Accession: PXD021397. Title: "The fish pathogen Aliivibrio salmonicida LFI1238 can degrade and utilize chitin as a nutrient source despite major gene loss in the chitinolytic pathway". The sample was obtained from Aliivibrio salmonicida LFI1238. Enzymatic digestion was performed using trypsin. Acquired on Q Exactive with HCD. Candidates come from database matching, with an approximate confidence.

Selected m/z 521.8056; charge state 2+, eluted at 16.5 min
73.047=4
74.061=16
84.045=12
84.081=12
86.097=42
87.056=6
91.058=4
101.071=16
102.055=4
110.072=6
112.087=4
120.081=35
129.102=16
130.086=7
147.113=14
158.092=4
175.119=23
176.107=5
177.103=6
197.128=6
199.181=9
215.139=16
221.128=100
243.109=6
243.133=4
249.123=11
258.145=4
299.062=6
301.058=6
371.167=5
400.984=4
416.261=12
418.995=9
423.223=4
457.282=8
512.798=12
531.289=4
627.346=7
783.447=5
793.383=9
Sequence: EILRDQLR, secure, 99%
PTMs: none
Error: +3.4 ppm
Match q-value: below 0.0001
From protein: Phosphoenolpyruvate-protein phosphotransferase (ptsI, B6EJR1)
Species: Aliivibrio salmonicida
Assignments:
73.047=4 unknown
74.061=16 unknown
84.045=12 imm. E-H2O
84.081=12 unknown
86.097=42 imm. L/I
87.056=6 unknown
91.058=4 unknown
101.071=16 imm. Q
102.055=4 a1+
110.072=6 unknown
112.087=4 imm. R-NH3
120.081=35 unknown
129.102=16 unknown
130.086=7 unknown
147.113=14 unknown
158.092=4 y1-NH3+
175.119=23 y1+
176.107=5 unknown
177.103=6 unknown
197.128=6 unknown
199.181=9 unknown
215.139=16 a2+
221.128=100 unknown
243.109=6 unknown
243.133=4 b2+
249.123=11 unknown
258.145=4 unknown
299.062=6 unknown
301.058=6 unknown
371.167=5 unknown
400.984=4 unknown
416.261=12 y3+
418.995=9 unknown
423.223=4 unknown
457.282=8 y7++
512.798=12 precursor-H2O++
531.289=4 y4+
627.346=7 b5+
783.447=5 y6-NH3+
793.383=9 unknown